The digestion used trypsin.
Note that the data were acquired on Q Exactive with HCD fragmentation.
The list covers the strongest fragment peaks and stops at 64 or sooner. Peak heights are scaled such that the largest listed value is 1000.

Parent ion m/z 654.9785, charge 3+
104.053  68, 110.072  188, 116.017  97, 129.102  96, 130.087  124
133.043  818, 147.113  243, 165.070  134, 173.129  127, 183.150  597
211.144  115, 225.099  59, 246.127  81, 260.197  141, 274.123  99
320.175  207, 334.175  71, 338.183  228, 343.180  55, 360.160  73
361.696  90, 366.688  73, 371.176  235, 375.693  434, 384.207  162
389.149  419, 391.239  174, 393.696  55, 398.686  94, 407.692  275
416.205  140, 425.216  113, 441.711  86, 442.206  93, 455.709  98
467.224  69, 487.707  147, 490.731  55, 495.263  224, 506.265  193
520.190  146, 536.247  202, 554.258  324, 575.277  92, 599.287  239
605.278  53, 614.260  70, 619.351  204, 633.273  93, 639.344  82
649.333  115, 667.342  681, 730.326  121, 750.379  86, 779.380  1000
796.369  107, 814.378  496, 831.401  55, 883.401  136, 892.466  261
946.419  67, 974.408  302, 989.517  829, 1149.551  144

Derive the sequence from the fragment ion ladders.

The precursor appears at m/z 654.9785 with charge 3+; its neutral mass is 1961.914 Da.

y series | from C-terminus | start H2O + H+ (19.018):
y1 147.113: +128.095 = K
y2 260.197: +113.084 = L/I
y3 391.239: +131.042 = M
y4 506.265: +115.026 = D
y5 619.351: +113.086 = L/I
y6 779.380: +160.029 = C(+57.02)
y7 892.466: +113.086 = L/I
y8 989.517: +97.051 = P
y9 1149.551: +160.034 = C(+57.02)
Remainder from the last y ion to MH+: 813.37 = an open gap

For the b series, read from the N-terminus and start from a proton (1.007):
b(n) 338.183: +337.176 = an open gap
b(n) 425.216: +87.033 = S
b(n) 554.258: +129.042 = E
b(n) 667.342: +113.084 = L/I
b(n) 814.378: +147.036 = M(+15.99)
b(n) 974.408: +160.030 = C(+57.02)

Result: <gap 337.176>SELM(ox)C(cam)PLC(cam)LDMLK, incomplete where a mass is shown. Mass does not tell L from I, so L stands for either.

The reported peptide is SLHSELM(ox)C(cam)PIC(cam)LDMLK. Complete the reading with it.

SLH weighs 337.175, for the gap of 337.176.
The peptide's calculated mass is 1961.908 Da.

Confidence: 99%
Matched peaks:
147.113 y1
260.197 y2
391.239 y3
506.265 y4
619.351 y5
779.380 y6
892.466 y7
989.517 y8
495.263 y8++
1149.551 y9
575.277 y9++
338.183 b3
425.216 b4
554.258 b5
667.342 b6
334.175 b6++
814.378 b7
407.692 b7++
974.408 b8
487.707 b8++
129.102 y1-H2O
130.087 y1-NH3
320.175 b3-H2O
536.247 b5-H2O
649.333 b6-H2O
750.379 b7-CH4SO
796.369 b7-H2O
398.686 b7-H2O++
173.129 a2
639.344 a6
946.419 a8
183.150 int. PI-CO
211.144 int. PI
225.099 int. HS
246.127 int. IC(cam)-CO
274.123 int. IC(cam)
360.160 int. LDM
371.176 int. C(cam)PI
389.149 int. C(cam)LD
467.224 int. LHSE
520.190 int. C(cam)LDM
599.287 int. PIC(cam)LD
730.326 int. PIC(cam)LDM
104.053 M immonium
110.072 H immonium
133.043 C(cam) immonium